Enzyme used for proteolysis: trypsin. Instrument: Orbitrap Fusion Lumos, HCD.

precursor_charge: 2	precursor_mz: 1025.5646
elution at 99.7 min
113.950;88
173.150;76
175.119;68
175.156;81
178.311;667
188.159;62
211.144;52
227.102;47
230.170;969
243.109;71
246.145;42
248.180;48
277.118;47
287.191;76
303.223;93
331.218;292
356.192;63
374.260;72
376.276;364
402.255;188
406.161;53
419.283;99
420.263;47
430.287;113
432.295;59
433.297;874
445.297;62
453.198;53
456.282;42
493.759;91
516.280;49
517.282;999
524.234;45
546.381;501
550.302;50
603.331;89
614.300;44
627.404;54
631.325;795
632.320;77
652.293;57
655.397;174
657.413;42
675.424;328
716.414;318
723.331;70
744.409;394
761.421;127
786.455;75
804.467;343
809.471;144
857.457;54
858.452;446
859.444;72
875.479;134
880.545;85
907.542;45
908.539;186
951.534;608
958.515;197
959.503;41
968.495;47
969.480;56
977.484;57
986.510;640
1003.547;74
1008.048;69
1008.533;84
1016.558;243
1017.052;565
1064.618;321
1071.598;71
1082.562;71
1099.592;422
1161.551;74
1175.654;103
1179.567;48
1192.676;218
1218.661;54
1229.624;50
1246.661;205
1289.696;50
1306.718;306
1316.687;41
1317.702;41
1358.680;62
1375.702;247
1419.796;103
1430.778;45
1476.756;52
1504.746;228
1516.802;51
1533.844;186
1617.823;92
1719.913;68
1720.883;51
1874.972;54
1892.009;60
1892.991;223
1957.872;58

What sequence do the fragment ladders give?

Precursor record: m/z 1025.5646 | charge 2+ | neutral mass 2049.115 Da.

y ladder, read from the C-terminal end, beginning with water plus a proton (19.018):
y1 376.276: +357.258 = K(+229.16)
y2 433.297: +57.021 = G
y3 546.381: +113.084 = L/I
y4 675.424: +129.043 = E
y5 804.467: +129.043 = E
y6 951.534: +147.067 = F
y7 1064.618: +113.084 = L/I
y8 1192.676: +128.058 = Q
y9 1306.718: +114.042 = N
y10 1419.796: +113.078 = L/I
y11 1533.844: +114.048 = N
y? 1719.913: +186.069 = a gap that may be W, or A + D, or E + G (this step gives no order)
What is left from the last y ion to MH+: 330.21 = T with the terminal +229.16

For the b series, read from the N-terminus and start from a proton (1.007):
b1 331.218: +330.211 = T with the terminal +229.16
b2 402.255: +71.037 = A
b3 517.282: +115.027 = D
b4 631.325: +114.043 = N
b5 744.409: +113.084 = L/I
b6 858.452: +114.043 = N
b7 986.510: +128.058 = Q
b8 1099.592: +113.082 = L/I
b9 1246.661: +147.069 = F
b10 1375.702: +129.041 = E
b11 1504.746: +129.044 = E
b12 1617.823: +113.077 = L/I
What is left from the last b ion to MH+ less water: 414.29 = a gap that may be G + K(+229.16) (this step gives no order)

The match is the peptide (tmt)-TADNINQLFEEIGK(tmt). Its calculated mass is 2049.115 Da. The masses do not tell L from I, so that choice is not read from the ladders.

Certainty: 0.99
Fragment assignments:
mz,ion
230.17,cleaved tag
243.11,int(NQ)
277.12,int(FE)
303.22,a1
331.22,b1
356.19,int(INQ)
374.26,a2
376.28,y1
402.26,b2
406.16,int(FEE)
433.30,y2
517.28,b3
546.38,y3
603.33,a4
614.30,b4-NH3
631.33,b4
657.41,y4-H2O
675.42,y4
716.41,a5
744.41,b5
786.46,y5-H2O
804.47,y5
858.45,b6
951.53,y6
958.52,a7
968.50,b7-H2O
969.48,b7-NH3
986.51,b7
1016.56,p-H2O++
1017.05,p-NH3++
1064.62,y7
1071.60,a8
1082.56,b8-NH3
1099.59,b8
1175.65,y8-NH3
1192.68,y8
1218.66,a9
1246.66,b9
1289.70,y9-NH3
1306.72,y9
1358.68,b10-NH3
1375.70,b10
1419.80,y10
1476.76,a11
1504.75,b11
1533.84,y11
1617.82,b12
1719.91,y13